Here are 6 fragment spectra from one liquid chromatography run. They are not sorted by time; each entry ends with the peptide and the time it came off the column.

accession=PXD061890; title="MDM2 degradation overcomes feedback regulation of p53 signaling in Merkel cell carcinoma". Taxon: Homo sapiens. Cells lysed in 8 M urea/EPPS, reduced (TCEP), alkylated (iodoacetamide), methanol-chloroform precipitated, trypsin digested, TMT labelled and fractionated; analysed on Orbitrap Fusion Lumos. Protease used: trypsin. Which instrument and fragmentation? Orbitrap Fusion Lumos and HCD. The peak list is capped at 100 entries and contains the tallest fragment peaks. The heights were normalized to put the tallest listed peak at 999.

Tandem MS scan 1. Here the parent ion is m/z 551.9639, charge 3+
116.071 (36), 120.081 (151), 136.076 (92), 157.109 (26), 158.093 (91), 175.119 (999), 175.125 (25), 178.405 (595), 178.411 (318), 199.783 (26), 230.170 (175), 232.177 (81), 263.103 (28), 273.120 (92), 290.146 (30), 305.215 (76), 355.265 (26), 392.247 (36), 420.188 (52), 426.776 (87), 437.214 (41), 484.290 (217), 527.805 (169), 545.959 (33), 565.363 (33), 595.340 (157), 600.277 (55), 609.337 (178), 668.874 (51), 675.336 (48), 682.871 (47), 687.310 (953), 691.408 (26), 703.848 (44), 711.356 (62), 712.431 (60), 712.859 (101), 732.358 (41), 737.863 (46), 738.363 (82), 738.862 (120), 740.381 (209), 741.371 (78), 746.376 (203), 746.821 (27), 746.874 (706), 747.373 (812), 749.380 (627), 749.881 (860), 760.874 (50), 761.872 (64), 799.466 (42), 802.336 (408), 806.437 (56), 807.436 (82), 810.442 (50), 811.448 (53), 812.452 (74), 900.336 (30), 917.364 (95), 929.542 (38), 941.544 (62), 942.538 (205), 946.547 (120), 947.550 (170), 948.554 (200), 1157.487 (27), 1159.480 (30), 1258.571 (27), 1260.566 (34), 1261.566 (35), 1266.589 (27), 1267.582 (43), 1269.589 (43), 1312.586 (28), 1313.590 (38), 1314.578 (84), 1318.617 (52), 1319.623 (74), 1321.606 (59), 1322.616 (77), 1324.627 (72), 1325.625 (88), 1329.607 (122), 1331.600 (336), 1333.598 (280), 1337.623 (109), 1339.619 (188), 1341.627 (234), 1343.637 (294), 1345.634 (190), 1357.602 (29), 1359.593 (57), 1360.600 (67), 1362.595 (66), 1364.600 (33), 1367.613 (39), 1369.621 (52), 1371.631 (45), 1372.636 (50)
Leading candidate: (+304.21)-K(+304.21)DDSYFDR, 99%
Peaks accounted for: 175.119: y1 | 290.146: y2 | 437.214: y3 | 600.277: y4 | 687.310: y5 | 802.336: y6 | 917.364: y7 | 426.776: b2 2+ | 484.290: b3 2+ | 527.805: b4 2+ | 609.337: b5 2+ | 682.871: b6 2+ | 740.381: b7 2+ | 157.109: y1-H2O | 158.093: y1-NH3 | 273.120: y2-NH3 | 420.188: y3-NH3 | 900.336: y7-NH3 | 545.959: prec-H2O 3+ | 120.081: imm F | 136.076: imm Y | 305.215: intact tag
Recorded at 15.3 min

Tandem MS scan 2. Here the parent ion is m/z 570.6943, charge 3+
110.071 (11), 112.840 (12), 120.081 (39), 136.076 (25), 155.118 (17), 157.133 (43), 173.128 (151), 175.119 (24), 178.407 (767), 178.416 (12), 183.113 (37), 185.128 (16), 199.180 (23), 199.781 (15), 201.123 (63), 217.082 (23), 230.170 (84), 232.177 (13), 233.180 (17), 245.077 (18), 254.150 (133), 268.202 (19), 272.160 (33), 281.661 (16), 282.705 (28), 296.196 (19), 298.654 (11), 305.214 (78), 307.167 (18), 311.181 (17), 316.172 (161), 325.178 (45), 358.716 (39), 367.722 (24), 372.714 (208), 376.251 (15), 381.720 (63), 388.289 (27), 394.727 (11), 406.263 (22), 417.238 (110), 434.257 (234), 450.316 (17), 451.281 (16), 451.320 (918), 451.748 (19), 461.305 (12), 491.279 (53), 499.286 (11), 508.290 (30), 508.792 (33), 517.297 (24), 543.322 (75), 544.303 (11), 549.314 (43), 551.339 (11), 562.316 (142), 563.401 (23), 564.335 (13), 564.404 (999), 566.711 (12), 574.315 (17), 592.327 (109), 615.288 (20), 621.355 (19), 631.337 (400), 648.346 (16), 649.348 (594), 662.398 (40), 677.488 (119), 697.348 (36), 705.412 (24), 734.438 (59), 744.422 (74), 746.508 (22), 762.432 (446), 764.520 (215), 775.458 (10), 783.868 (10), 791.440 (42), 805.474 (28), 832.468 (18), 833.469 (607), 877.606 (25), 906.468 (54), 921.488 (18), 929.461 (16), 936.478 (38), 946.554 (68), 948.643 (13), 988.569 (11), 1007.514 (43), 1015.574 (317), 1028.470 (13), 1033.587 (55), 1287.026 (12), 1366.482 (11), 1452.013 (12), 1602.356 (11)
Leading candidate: (+304.21)-EQSLALSILK(+304.21), 99%
Peaks accounted for: 451.320: y1 | 564.404: y2 | 282.705: y2 2+ | 677.488: y3 | 764.520: y4 | 877.606: y5 | 948.643: y6 | 434.257: b1 | 562.316: b2 | 649.348: b3 | 762.432: b4 | 833.469: b5 | 946.554: b6 | 1033.587: b7 | 746.508: y4-H2O | 544.303: b2-H2O | 631.337: b3-H2O | 744.422: b4-H2O | 1015.574: b7-H2O | 406.263: a1 | 621.355: a3 | 734.438: a4 | 805.474: a5 | 157.133: int LA-CO | 173.128: int SL-CO | 183.113: int SL-H2O | 185.128: int LA | 201.123: int SL | 254.150: int SLA-H2O | 272.160: int SLA | 305.214: intact tag
Recorded at 71.9 min

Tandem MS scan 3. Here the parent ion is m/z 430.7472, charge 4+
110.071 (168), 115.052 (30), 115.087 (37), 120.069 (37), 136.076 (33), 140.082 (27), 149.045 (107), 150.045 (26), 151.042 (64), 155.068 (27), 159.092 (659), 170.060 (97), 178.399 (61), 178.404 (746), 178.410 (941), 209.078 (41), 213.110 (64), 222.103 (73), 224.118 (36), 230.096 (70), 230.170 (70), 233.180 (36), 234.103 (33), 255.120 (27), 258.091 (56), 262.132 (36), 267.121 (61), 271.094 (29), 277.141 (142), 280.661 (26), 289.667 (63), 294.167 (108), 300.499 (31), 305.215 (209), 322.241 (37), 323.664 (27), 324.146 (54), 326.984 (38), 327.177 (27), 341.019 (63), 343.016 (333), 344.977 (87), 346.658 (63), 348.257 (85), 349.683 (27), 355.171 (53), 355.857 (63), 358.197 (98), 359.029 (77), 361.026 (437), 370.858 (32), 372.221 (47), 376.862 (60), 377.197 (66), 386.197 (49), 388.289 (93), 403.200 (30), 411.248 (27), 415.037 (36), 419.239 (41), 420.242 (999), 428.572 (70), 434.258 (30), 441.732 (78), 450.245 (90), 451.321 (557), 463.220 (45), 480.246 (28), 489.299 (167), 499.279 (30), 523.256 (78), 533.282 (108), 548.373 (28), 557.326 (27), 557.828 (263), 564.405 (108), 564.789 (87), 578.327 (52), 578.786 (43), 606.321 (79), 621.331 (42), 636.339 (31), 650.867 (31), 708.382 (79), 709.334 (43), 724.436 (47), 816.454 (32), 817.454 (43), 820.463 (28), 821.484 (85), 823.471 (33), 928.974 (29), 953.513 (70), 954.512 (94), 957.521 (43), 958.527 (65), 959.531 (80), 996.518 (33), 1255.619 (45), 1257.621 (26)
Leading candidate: (+304.21)-DWHRPC(+57.02)LK(+304.21), 99%
Peaks accounted for: 451.321: y1 | 564.405: y2 | 724.436: y3 | 821.484: y4 | 411.248: y4 2+ | 489.299: y5 2+ | 557.828: y6 2+ | 372.221: y6 3+ | 650.867: y7 2+ | 420.242: b1 | 606.321: b2 | 450.245: b4 2+ | 300.499: b4 3+ | 578.786: b6 2+ | 386.197: b6 3+ | 441.732: b4-NH3 2+ | 578.327: a2 | 480.246: int WHR | 110.071: imm H | 159.092: imm W | 305.215: intact tag
Recorded at 18.2 min

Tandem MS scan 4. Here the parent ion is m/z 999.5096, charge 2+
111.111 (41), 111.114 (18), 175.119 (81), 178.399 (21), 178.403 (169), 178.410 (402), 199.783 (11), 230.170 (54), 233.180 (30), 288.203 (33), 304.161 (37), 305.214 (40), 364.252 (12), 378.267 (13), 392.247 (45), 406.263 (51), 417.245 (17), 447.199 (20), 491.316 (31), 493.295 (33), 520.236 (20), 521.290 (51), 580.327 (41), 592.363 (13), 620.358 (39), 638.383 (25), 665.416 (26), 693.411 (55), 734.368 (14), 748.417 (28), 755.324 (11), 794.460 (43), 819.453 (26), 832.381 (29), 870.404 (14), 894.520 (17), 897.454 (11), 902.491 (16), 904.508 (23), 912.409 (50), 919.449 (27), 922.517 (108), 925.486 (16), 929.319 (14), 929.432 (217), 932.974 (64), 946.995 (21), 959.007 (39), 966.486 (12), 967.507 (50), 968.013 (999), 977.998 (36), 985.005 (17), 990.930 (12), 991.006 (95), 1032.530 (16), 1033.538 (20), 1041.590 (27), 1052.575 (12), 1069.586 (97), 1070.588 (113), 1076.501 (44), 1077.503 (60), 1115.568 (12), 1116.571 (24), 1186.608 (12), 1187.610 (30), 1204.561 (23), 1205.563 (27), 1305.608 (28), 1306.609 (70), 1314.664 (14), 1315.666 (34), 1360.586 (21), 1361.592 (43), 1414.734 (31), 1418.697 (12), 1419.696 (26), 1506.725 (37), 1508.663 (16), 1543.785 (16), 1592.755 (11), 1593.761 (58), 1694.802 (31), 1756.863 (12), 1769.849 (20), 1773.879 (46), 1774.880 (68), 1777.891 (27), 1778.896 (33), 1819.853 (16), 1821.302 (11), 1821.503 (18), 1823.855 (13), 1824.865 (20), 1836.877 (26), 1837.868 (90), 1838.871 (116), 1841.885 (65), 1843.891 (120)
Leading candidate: (+304.21)-TSSLTQFPPSQSEER, 99%
Peaks accounted for: 175.119: y1 | 304.161: y2 | 520.236: y4 | 832.381: y7 | 929.432: y8 | 1076.501: y9 | 1204.561: y10 | 1305.608: y11 | 1418.697: y12 | 1592.755: y14 | 406.263: b1 | 493.295: b2 | 580.327: b3 | 693.411: b4 | 794.460: b5 | 922.517: b6 | 1069.586: b7 | 912.409: y8-NH3 | 904.508: b6-H2O | 378.267: a1 | 665.416: a4 | 894.520: a6 | 1041.590: a7 | 305.214: intact tag | 1070.588: b7 13C | 1205.563: y10 13C
Recorded at 29.8 min

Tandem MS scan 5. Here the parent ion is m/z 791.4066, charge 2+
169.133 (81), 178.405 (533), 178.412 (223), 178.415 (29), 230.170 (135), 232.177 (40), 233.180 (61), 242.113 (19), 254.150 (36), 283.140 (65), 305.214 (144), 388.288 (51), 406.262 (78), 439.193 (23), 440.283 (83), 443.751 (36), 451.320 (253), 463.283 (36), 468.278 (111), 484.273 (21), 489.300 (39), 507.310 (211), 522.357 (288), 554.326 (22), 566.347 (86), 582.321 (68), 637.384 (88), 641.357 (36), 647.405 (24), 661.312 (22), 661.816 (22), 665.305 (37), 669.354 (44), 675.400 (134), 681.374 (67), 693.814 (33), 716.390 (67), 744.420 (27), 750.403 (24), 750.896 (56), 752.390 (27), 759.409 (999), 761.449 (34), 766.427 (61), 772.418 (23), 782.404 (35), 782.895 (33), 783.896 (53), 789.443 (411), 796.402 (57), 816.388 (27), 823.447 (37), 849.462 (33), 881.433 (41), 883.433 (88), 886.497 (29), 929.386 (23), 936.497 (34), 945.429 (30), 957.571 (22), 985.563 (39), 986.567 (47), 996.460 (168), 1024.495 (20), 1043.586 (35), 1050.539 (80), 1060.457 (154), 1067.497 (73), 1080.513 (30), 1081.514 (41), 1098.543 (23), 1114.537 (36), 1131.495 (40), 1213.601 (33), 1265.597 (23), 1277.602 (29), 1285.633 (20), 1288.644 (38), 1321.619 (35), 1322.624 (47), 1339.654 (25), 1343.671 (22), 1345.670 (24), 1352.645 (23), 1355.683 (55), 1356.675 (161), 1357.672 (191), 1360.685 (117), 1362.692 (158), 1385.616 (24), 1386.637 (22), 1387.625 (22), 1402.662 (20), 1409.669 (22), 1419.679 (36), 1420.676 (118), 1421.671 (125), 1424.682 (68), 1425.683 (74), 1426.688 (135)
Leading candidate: (+304.21)-YNSM(+15.99)EDAK(+304.21), 99%
Peaks accounted for: 451.320: y1 | 522.357: y2 | 637.384: y3 | 766.427: y4 | 1114.537: y7 | 468.278: b1 | 582.321: b2 | 669.354: b3 | 816.388: b4 | 945.429: b5 | 1060.457: b6 | 1131.495: b7 | 849.462: y5-CH4SO | 936.497: y6-CH4SO | 1050.539: y7-CH4SO | 752.390: b4-CH4SO | 881.433: b5-CH4SO | 996.460: b6-CH4SO | 1067.497: b7-CH4SO | 440.283: a1 | 554.326: a2 | 641.357: a3 | 759.409: prec-CH4SO 2+ | 782.404: prec-H2O 2+ | 782.895: prec-NH3 2+ | 305.214: intact tag
Recorded at 16.3 min

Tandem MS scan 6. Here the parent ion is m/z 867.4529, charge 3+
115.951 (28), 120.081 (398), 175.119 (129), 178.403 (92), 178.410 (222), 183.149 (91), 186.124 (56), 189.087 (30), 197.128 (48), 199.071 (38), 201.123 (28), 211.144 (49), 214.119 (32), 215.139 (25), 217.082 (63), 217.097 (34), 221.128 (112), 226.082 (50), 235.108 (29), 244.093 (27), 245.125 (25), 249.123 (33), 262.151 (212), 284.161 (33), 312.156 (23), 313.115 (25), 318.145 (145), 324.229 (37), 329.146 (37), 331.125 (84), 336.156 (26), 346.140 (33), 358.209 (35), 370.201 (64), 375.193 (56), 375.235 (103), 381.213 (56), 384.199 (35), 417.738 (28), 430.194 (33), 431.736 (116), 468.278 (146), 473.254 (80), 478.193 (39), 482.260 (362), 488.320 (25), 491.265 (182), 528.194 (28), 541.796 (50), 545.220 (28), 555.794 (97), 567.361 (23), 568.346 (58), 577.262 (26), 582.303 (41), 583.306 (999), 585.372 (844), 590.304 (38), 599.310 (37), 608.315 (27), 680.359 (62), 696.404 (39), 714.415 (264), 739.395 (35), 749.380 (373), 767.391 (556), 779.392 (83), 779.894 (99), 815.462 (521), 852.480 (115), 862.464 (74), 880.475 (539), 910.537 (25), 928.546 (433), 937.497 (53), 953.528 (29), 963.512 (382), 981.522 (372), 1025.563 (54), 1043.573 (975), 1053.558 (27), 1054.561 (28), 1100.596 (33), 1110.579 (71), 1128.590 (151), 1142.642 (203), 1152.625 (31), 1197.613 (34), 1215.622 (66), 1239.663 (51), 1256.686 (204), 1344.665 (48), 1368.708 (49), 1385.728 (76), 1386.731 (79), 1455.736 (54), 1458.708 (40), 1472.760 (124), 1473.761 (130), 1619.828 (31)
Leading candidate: (+304.21)-YDPSLTFSENVDLTEPIISR, 99%
Peaks accounted for: 175.119: y1 | 262.151: y2 | 375.235: y3 | 488.320: y4 | 585.372: y5 | 714.415: y6 | 815.462: y7 | 928.546: y8 | 1043.573: y9 | 1142.642: y10 | 1256.686: y11 | 1385.728: y12 | 1472.760: y13 | 1619.828: y14 | 468.278: b1 | 583.306: b2 | 680.359: b3 | 767.391: b4 | 880.475: b5 | 981.522: b6 | 1128.590: b7 | 1215.622: b8 | 1344.665: b9 | 1458.708: b10 | 245.125: y2-NH3 | 358.209: y3-NH3 | 567.361: y5-H2O | 568.346: y5-NH3 | 696.404: y6-H2O | 910.537: y8-H2O | 1025.563: y9-H2O | 1239.663: y11-NH3 | 1368.708: y12-NH3 | 1455.736: y13-NH3 | 749.380: b4-H2O | 862.464: b5-H2O | 963.512: b6-H2O | 1110.579: b7-H2O | 1197.613: b8-H2O | 739.395: a4 | 852.480: a5 | 953.528: a6 | 1100.596: a7 | 183.149: int PI-CO | 186.124: int NV-CO | 189.087: int SE-CO | 197.128: int LT-H2O | 199.071: int SE-H2O | 201.123: int SL | 211.144: int PI | 214.119: int NV | 215.139: int LT | 217.082: int SE | 217.097: int FS-H2O | 221.128: int TF-CO | 226.082: int EN-H2O | 235.108: int FS | 244.093: int EN | 249.123: int TF | 313.115: int SEN-H2O | 318.145: int TFS-H2O | 324.229: int PII | 329.146: int NVD | 331.125: int SEN | 336.156: int TFS | 430.194: int SENV | 478.193: int FSEN | 120.081: imm F | 1386.731: y12 13C | 1473.761: y13 13C
Recorded at 81.3 min